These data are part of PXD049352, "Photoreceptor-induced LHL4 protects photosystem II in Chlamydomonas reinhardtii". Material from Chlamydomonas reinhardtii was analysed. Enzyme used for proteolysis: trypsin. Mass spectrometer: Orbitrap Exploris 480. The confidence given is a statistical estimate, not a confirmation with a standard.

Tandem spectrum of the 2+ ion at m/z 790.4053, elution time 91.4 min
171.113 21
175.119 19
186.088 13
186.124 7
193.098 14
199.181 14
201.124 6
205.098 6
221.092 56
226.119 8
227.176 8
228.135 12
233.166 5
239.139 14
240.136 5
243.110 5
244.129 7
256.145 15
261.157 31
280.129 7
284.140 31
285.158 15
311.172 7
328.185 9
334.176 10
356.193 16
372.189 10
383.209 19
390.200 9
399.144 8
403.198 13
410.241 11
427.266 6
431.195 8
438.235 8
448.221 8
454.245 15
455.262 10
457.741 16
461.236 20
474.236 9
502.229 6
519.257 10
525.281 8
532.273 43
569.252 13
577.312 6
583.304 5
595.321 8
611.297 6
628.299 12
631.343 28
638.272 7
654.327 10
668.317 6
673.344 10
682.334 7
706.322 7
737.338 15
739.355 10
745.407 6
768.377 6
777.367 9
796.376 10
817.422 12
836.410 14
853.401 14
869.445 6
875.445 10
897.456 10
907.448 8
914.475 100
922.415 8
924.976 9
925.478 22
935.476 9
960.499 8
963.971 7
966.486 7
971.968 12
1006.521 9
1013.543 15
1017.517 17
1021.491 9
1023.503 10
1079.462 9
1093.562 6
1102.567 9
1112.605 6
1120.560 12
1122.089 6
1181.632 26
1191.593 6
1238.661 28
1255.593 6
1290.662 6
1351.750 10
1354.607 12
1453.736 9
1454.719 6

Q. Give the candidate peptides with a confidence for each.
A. HLGC(+57.02)VVPWVAAENK
Assignment confidence: 99%

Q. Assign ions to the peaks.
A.
m/z 914.475: y8
m/z 532.273: y5
m/z 261.157: y2
m/z 631.343: y6
m/z 461.236: y4
m/z 383.209: int VPW
m/z 457.741: y8²⁺
m/z 1013.543: y9
m/z 454.245: int PWVA
m/z 817.422: y7
m/z 654.327: int PWVAAE
m/z 372.189: y3-H2O
m/z 897.456: y8-NH3
m/z 390.200: y3
m/z 525.281: int PWVAA
m/z 244.129: y2-NH3
m/z 1112.605: y10